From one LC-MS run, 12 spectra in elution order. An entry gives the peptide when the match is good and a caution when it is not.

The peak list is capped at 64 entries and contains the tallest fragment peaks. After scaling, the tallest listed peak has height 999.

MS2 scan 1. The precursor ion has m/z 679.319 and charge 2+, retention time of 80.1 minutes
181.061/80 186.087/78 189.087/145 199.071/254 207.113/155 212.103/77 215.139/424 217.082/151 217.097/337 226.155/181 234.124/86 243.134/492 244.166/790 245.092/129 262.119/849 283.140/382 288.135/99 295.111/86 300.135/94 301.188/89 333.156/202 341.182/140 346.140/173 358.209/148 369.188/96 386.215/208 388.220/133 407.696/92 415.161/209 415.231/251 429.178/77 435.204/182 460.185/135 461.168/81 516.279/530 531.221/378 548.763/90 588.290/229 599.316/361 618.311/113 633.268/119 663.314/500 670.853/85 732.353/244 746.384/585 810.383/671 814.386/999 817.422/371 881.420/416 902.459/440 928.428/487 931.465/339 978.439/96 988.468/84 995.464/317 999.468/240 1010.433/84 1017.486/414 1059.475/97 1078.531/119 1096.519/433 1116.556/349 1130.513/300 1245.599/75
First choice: FNPANPEW[+15.9949]PNR - 75%
Identified fragments:
386.215 → y3
588.290 → y4
814.386 → y6
407.696 → y6^2
928.428 → y7
999.468 → y8
1096.519 → y9
548.763 → y9^2
262.119 → b2
369.188 → y3-17
245.092 → b2-17
234.124 → a2
283.140 → int NPA
429.178 → int PEW[+15.9949]

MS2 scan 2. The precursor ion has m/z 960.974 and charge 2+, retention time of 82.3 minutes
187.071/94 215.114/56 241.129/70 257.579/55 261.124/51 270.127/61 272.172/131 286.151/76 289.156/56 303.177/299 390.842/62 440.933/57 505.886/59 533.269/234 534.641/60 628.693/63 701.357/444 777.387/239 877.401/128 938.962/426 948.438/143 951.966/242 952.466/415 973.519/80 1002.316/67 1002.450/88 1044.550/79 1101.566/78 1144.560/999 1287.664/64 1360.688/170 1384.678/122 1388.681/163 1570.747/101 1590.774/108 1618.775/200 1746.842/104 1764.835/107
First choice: IGYGETRPVATNETEAGR - 90%
Modified residues: none
Elemental formula: C80H129N25O30
Residues whose order the peaks leave open: I1-E5, T6-R7, P8-V9, T11-E13, T14-E15, A16-G17
Identified fragments:
303.177 → y3
533.269 → y5
877.401 → y8
948.438 → y9
1144.560 → y11
701.357 → y13^2
777.387 → b7
973.519 → b9
1044.550 → b10
1388.681 → b13
1618.775 → b15
1746.842 → b17
215.114 → y2-17
286.151 → y3-17
1384.678 → y13-17
1570.747 → y15-17
1360.688 → a13
1590.774 → a15
951.966 → p-18^2
952.466 → p-17^2
187.071 → int GE

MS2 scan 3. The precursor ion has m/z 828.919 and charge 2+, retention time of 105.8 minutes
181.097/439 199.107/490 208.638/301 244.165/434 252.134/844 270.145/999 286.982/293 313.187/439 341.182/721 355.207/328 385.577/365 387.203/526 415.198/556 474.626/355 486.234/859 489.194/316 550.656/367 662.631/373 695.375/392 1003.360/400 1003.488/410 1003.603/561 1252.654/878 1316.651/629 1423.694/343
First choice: PTAAPLTYM[+15.9949]YGNITK - 90%
Modified residues: oxidation on M9
Elemental formula: C75H117N17O23S
Residues whose order the peaks leave open: P1-T2, P5-M9, Y10-K15
Identified fragments:
695.375 → y6
1316.651 → y11
199.107 → b2
270.145 → b3
341.182 → b4
1252.654 → y11-64
181.097 → b2-18
252.134 → b3-18
313.187 → a4

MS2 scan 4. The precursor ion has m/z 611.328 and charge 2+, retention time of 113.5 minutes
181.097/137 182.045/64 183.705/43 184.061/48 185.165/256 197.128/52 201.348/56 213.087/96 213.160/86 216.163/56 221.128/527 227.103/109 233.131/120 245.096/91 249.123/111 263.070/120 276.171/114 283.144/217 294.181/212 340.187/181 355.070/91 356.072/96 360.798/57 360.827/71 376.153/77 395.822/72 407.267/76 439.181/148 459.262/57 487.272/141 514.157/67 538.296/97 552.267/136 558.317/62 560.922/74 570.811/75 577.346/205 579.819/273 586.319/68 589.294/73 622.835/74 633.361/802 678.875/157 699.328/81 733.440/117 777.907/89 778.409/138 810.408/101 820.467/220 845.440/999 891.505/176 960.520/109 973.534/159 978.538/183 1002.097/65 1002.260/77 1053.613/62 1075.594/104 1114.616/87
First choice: TFKPDPEIFK - 99%
Modified residues: none
Elemental formula: C59H88N12O16
Residues whose order the peaks leave open: T1-F2, P4-D5, P6-E7, F9-K10
Identified fragments:
294.181 → y2
407.267 → y3
633.361 → y5
845.440 → y7
973.534 → y8
487.272 → y8^2
249.123 → b2
589.294 → b5
276.171 → y2-18
221.128 → a2
340.187 → int PEI
439.181 → int PDPE
552.267 → int PDPEI

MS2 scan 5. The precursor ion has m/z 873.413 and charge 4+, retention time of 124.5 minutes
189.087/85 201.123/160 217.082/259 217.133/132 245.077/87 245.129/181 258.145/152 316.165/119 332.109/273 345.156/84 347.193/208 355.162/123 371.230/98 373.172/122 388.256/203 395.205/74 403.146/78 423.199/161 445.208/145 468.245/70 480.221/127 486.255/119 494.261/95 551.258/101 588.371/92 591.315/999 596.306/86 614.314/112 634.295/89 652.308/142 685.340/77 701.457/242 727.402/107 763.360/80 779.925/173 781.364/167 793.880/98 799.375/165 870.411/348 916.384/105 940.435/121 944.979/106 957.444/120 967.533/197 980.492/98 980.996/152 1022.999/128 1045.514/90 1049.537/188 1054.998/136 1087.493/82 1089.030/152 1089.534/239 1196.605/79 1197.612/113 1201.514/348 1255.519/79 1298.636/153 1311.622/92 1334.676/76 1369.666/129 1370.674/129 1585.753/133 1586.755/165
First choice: DGIHGATFASEDLSEASEDKRPSVQVGDPFAEK as its M+1 isotope - 35%; alternatively DGIHGATFASEDLSEASEDKRPSVQ[+0.9840]VGDPFAEK - 30%; alternatively DGIHGATFASEDLSEASEDKR[+0.9840]PSVQVGDPFAEK - 10%
Identified fragments, assuming the first:
347.193 → y3
494.261 → y4
591.315 → y5
763.360 → y7
944.979 → y17^2
980.492 → y18^2
423.199 → b4
480.221 → b5
551.258 → b6
652.308 → b7
799.375 → b8
870.411 → b9
957.444 → b10
1201.514 → b12
634.295 → b7-18
781.364 → b8-18
258.145 → a3
395.205 → a4
316.165 → int PFA
332.109 → int SED
355.162 → int EDK-18
373.172 → int EDK
403.146 → int ASED
445.208 → int PFAE
980.996 → y18^2 iso1

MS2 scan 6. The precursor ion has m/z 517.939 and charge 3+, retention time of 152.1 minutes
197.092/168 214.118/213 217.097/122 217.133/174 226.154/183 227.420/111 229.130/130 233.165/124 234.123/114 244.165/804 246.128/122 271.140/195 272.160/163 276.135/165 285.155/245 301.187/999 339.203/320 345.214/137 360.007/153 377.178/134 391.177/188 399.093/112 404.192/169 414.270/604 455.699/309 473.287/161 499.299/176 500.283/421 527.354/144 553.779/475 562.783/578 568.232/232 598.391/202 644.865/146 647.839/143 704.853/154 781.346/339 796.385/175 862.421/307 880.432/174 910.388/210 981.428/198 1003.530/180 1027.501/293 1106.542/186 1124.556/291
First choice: VNGLPFEEALLTPK with an aluminium ion in place of three protons (+23.958 Da) (unlocalised) - 90%
Identified fragments:
244.165 → y2
345.214 → y3
214.118 → b2
271.140 → b3
781.346 → b7
910.388 → b8
981.428 → b9
226.154 → y2-18
197.092 → b2-17

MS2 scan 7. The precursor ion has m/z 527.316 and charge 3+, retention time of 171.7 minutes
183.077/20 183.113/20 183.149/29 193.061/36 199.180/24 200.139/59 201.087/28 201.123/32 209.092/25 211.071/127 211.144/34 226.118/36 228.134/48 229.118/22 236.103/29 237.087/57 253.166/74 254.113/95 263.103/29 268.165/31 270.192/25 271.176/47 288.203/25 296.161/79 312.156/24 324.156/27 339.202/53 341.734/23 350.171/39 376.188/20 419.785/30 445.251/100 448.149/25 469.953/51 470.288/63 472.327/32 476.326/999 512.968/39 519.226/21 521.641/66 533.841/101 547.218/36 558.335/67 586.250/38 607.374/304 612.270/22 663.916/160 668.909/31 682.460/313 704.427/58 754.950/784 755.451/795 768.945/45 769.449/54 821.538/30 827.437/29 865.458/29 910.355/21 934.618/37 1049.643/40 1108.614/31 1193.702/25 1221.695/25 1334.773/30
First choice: AE[-18.0106]AIFDLRPLAIIR - 85%
Modified residues: dehydration on E2
Elemental formula: C74H122N20O18
Residues whose order the peaks leave open: P9-L10, A11-I12, I13-R14
Identified fragments:
288.203 → y2
472.327 → y4
682.460 → y6
341.734 → y6^2
419.785 → y7^2
476.326 → y8^2
533.841 → y9^2
607.374 → y10^2
663.916 → y11^2
754.950 → y13^2
183.077 → b2
254.113 → b3
1108.614 → b10
270.192 → y2-18
271.176 → y2-17
821.538 → y7-17
934.618 → y8-17
1049.643 → y9-17
236.103 → b3-18
226.118 → a3
521.641 → p-17^3
183.149 → int PL-28
201.123 → int DL-28
211.144 → int PL
229.118 → int DL
263.103 → int FD
296.161 → int E[-18.0106]AI
376.188 → int IFD
755.451 → y13^2 iso1

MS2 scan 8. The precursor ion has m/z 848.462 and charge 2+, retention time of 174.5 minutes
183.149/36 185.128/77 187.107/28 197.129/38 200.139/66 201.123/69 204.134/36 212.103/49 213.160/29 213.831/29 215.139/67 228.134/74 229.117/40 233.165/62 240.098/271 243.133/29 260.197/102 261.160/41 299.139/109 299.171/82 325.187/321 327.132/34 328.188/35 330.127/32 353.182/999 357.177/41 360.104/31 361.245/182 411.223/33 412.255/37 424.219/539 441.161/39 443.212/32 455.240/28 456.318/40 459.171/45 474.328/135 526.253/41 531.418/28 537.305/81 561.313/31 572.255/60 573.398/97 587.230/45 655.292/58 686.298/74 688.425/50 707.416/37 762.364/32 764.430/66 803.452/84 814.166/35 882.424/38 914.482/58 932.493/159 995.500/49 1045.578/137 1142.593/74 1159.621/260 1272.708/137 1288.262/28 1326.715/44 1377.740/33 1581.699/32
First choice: [-18.0106]-EQIALNIEDDVLTIK - 75%
Identified fragments:
260.197 → y2
361.245 → y3
474.328 → y4
573.398 → y5
688.425 → y6
803.452 → y7
932.493 → y8
1045.578 → y9
1159.621 → y10
1272.708 → y11
240.098 → b2
353.182 → b3
424.219 → b4
537.305 → b5
764.430 → b7
456.318 → y4-18
914.482 → y8-18
1142.593 → y10-17
1326.715 → y12-17
212.103 → a2
325.187 → a3
185.128 → int IA
197.129 → int LT-18
200.139 → int LN-28
213.160 → int VL
215.139 → int LT
228.134 → int LN
243.133 → int IE
299.171 → int ALN
328.188 → int DVL
330.127 → int DDV
357.177 → int NIE
360.104 → int EDD
412.255 → int IALN
443.212 → int DDVL
459.171 → int EDDV

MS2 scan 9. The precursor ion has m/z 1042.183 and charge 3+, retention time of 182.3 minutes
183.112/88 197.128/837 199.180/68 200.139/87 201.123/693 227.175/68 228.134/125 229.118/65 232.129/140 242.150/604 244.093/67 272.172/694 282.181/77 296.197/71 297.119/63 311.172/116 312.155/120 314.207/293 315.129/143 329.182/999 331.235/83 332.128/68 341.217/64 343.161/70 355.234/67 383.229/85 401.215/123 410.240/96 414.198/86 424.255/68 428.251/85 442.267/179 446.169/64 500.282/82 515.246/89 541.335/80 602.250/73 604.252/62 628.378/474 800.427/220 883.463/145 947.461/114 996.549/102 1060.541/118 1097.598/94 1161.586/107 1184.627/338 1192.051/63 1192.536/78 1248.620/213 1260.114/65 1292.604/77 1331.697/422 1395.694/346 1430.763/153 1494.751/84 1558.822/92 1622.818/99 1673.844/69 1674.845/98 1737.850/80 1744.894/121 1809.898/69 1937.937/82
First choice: SLLQVTVENAMEADQVFSTLM[+15.9949]GDKVEPR as its M+1 isotope - 90%; alternatively SLLQVTVEN[+0.9840]AMEADQVFSTLM[+15.9949]GDKVEPR - 5%
The extra dalton could be deamidation or an isotope peak.
Modified residues: oxidation on M21
Elemental formula: C133H219N35O47S2
Residues whose order the peaks leave open: S1-L2, T6-V7, E8-M11, E12-A13, G22-D23, P27-R28
Identified fragments, assuming the first:
272.172 → y2
401.215 → y3
500.282 → y4
628.378 → y5
800.427 → y7
947.461 → y8
1060.541 → y9
1161.586 → y10
1248.620 → y11
1395.694 → y12
1494.751 → y13
1622.818 → y14
1737.850 → y15
1937.937 → y17
1192.051 → y21^2
201.123 → b2
314.207 → b3
442.267 → b4
541.335 → b5
883.463 → y8-64
996.549 → y9-64
1097.598 → y10-64
1184.627 → y11-64
1331.697 → y12-64
1430.763 → y13-64
1558.822 → y14-64
1673.844 → y15-64
1744.894 → y16-64
183.112 → b2-18
296.197 → b3-18
424.255 → b4-18
199.180 → int LL-28
200.139 → int QV-28
227.175 → int LL
228.134 → int QV
229.118 → int VE
242.150 → int LQ
244.093 → int EN
297.119 → int ENA-18
311.172 → int QVT-18
315.129 → int ENA
329.182 → int QVT
332.128 → int AME
341.217 → int LQV
343.161 → int VEN
355.234 → int LLQ
414.198 → int VENA
428.251 → int QVTV
446.169 → int ENAM
1674.845 → y15-64 iso1

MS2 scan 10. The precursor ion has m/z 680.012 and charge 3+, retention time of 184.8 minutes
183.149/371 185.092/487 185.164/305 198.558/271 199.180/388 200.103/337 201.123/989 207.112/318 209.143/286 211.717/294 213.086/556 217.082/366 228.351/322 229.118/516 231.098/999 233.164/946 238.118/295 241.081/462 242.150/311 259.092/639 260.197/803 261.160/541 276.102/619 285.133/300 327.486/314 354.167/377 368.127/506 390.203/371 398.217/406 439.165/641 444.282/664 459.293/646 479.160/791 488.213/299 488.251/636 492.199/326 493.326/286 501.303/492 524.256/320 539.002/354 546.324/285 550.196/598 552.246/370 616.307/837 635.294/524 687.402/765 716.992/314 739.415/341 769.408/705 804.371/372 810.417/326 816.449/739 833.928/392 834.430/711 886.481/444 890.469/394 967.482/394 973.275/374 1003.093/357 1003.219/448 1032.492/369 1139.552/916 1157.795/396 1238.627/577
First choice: EELESIVVETAEEVAQLK with a sodium ion in place of a proton (+21.982 Da) (unlocalised) - 90%
Identified fragments:
260.197 → y2
459.293 → y4
687.402 → y6
816.449 → y7
1139.552 → y10
1238.627 → y11
769.408 → y14^2
833.928 → y15^2
890.469 → y16^2
259.092 → b2
241.081 → b2-18
354.167 → b3-18
1032.492 → b9-18
231.098 → a2
834.430 → y15^2 iso1

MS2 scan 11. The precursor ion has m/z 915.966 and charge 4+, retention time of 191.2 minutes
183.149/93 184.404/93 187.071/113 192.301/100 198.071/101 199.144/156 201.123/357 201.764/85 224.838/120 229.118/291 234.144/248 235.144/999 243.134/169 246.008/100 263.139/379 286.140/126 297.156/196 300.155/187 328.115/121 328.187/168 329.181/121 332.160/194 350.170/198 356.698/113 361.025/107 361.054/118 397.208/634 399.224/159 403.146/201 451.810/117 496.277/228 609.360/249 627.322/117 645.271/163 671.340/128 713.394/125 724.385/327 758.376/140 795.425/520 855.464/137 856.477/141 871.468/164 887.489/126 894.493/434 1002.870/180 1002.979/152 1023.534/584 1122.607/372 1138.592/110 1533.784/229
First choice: YVSLGAFDAGLTGKDWIIETDADVVEVADLVYSK as its M+1 isotope - 90%
Modified residues: none
Elemental formula: C167H255N37O55
Residues whose order the peaks leave open: Y1-V2, L4-V24, S33-K34
Identified fragments:
234.144 → y2
397.208 → y3
496.277 → y4
609.360 → y5
724.385 → y6
795.425 → y7
894.493 → y8
1023.534 → y9
1122.607 → y10
263.139 → b2
350.170 → b3
332.160 → b3-18
235.144 → a2
187.071 → int DA
199.144 → int VV
201.123 → int SL
229.118 → int VE
243.134 → int IE
286.140 → int ADV
300.155 → int EVA
328.187 → int VVE
329.181 → int SLGA
399.224 → int VEVA
403.146 → int TDAD

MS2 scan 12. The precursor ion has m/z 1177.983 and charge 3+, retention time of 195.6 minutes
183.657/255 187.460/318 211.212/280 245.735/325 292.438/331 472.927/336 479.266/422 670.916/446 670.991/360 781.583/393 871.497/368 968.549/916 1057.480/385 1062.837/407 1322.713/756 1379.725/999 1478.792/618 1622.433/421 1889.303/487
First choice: ATDIDALLELVAKESIGLTVVGPEQPLEAGIVNR as its M+1 isotope - 60%
Identified fragments:
871.497 → y8
968.549 → y9
1322.713 → y12
1379.725 → y13
1478.792 → y14

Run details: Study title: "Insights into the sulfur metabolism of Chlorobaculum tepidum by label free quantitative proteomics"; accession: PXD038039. Taxon: Chlorobaculum tepidum TLS. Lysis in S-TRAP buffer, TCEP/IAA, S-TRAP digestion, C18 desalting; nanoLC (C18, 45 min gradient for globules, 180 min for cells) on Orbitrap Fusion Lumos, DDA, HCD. Sample conditions: material: whole cell lysate; time: 40 hours post incubation. Protease used: trypsin. How were the ions fragmented? By HCD.